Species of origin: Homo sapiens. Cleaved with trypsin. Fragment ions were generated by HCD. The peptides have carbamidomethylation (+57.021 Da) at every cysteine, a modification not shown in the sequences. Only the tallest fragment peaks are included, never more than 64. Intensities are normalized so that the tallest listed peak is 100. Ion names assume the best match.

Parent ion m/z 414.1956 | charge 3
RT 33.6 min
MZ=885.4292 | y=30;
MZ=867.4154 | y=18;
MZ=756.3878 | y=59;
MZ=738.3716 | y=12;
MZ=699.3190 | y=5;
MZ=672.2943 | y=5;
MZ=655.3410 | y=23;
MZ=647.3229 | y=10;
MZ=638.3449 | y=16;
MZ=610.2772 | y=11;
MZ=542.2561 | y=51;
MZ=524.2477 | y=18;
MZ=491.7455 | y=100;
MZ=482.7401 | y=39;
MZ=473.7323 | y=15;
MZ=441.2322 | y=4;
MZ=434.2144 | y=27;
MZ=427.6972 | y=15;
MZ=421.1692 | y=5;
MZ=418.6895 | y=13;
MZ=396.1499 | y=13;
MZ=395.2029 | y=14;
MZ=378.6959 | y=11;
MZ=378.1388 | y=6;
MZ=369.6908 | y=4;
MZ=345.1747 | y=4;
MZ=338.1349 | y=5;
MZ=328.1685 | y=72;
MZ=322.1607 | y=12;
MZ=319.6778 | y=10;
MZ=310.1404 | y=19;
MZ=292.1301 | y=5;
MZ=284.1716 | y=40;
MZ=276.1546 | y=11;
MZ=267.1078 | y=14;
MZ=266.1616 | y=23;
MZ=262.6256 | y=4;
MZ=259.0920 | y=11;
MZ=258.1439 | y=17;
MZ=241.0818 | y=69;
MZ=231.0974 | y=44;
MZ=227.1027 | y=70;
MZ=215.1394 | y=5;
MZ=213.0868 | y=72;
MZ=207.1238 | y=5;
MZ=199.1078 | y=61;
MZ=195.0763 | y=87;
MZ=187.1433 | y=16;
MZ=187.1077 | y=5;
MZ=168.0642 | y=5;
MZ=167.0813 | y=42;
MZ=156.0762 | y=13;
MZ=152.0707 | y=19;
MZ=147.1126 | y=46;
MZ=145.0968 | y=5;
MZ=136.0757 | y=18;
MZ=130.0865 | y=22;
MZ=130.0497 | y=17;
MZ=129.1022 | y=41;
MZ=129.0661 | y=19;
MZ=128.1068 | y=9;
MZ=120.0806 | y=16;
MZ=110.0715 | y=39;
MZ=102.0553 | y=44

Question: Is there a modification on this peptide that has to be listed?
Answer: None.

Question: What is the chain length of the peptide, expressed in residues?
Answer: Residue count: 10.

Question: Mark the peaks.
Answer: [(491.7455, "y8(2+)"), (328.1685, "y8(3+)"), (227.1027, "int EP"), (241.0818, "b2-H2O"), (199.1078, "int EP-CO"), (756.3878, "y6"), (542.2561, "y4"), (147.1126, "y1"), (231.0974, "a2"), (102.0553, "a1"), (129.1022, "y1-H2O"), (284.1716, "y2"), (110.0715, "H immonium"), (482.7401, "y8-H2O(2+)"), (885.4292, "y7"), (434.2144, "y7-H2O(2+)"), (655.3410, "y5"), (266.1616, "y2-H2O"), (130.0865, "y1-NH3"), (524.2477, "y4-H2O"), (867.4154, "y7-H2O"), (187.1433, "int TI-CO"), (395.2029, "y3-H2O"), (267.1078, "int EH"), (396.1499, "int EEH"), (738.3716, "y6-H2O"), (259.0920, "b2"), (378.6959, "y6(2+)"), (378.1388, "int EEH-H2O"), (215.1394, "int TI"), (699.3190, "b6"), (338.1349, "b3-H2O"), (262.6256, "y4-H2O(2+)"), (441.2322, "int PETI"), (369.6908, "y6-H2O(2+)")]

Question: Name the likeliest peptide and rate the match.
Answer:
* EEPETIEEHK	0.99